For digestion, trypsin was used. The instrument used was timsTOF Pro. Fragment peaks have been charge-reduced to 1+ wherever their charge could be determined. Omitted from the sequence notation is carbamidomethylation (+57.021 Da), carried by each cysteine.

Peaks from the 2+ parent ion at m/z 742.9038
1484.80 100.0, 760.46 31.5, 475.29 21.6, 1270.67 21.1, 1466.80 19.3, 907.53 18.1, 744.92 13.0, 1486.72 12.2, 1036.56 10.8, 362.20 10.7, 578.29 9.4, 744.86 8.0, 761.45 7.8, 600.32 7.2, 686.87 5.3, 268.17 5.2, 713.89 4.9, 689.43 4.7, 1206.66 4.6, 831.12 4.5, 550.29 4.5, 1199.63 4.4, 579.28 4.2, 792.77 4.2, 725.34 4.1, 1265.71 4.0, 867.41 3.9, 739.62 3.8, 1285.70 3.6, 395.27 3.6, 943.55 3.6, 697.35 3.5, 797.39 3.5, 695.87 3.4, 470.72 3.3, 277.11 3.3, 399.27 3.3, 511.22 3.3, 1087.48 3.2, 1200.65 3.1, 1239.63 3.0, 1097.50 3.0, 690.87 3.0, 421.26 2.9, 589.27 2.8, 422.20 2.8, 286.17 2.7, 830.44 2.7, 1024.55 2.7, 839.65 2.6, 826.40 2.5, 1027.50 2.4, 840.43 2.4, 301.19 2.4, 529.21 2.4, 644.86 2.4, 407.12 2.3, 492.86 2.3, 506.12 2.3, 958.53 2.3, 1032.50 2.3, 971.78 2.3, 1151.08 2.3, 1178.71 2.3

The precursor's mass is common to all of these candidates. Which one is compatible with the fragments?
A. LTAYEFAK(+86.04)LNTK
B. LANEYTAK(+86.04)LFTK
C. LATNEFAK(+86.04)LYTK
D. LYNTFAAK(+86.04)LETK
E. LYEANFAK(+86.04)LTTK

LTAYEFAK(+86.04)LNTK, option A.

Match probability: 90%
Explained peaks: {"268.17": "b3-H2O+", "286.17": "b3+", "362.20": "y3+", "475.29": "y4+", "511.22": "int AYEF", "550.29": "a5+", "578.29": "b5+", "600.32": "y9++", "689.43": "y5+", "697.35": "a6+", "725.34": "b6+", "760.46": "y6+", "907.53": "y7+", "1036.56": "y8+", "1199.63": "y9+", "1270.67": "y10+", "1484.80": "precursor+"}